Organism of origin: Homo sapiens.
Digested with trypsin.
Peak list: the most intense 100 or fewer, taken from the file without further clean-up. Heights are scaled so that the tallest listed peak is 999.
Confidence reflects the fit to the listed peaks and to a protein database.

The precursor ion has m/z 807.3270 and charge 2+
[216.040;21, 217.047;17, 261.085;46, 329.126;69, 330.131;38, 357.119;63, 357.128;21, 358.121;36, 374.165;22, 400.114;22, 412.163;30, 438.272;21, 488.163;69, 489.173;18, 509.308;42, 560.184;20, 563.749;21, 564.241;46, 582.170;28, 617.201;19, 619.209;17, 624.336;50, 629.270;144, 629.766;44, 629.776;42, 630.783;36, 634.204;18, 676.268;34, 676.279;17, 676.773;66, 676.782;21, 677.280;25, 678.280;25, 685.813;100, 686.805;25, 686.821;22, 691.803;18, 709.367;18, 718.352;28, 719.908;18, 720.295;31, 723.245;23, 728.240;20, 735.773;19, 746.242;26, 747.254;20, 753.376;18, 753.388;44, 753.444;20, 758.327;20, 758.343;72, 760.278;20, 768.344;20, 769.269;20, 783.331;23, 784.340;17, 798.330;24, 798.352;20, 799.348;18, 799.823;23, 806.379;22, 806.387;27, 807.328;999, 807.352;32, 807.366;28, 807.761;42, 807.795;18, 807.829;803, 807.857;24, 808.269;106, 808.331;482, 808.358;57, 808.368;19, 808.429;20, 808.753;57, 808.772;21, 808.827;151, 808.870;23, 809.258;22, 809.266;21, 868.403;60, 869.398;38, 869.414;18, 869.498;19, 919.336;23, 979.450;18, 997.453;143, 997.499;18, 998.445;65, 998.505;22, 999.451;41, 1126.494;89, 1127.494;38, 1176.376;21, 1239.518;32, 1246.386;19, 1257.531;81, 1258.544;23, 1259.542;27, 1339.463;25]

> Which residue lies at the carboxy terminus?
Lysine, i.e. K.

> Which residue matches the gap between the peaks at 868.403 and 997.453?
The gap amounts to 129.050; the matching residue is glutamate (E) at residue mass 129.043.

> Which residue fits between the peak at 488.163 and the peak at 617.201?
Here the gap is 129.038, a match for glutamate (E) with its residue mass of 129.043.

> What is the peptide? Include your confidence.
Y(ph)LMEEDEDAYKK, probability 99%

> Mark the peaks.
438.272 y(3)
509.308 y(4)
624.336 y(5)
753.376 y(6)
868.403 y(7)
997.453 y(8)
1126.494 y(9)
563.749 y(9)++
1257.531 y(10)
629.270 y(10)++
685.813 y(11)++
357.119 b(2)
488.163 b(3)
617.201 b(4)
746.242 b(5)
1176.376 b(9)
1339.463 b(10)
979.450 y(8)-H2O
1239.518 y(10)-H2O
728.240 b(5)-H2O
216.040 a(1)
329.126 a(2)
758.343 prec-H3PO4++
798.330 prec-H2O++
807.328 prec++
629.766 y(10)++ iso1
629.776 y(10)++ iso1
869.414 y(7) iso1
1127.494 y(9) iso1
1258.544 y(10) iso1
1259.542 y(10) iso2

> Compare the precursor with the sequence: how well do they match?
The calculated m/z is 807.3257, so the error is +1.6 ppm.

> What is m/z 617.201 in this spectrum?
What appears at m/z 617.201 is b(4), namely the first 4 residues (YLME), charge 1+.

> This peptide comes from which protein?
Large ribosomal subunit protein uL18 (RPL5, P46777), residues 210 to 221.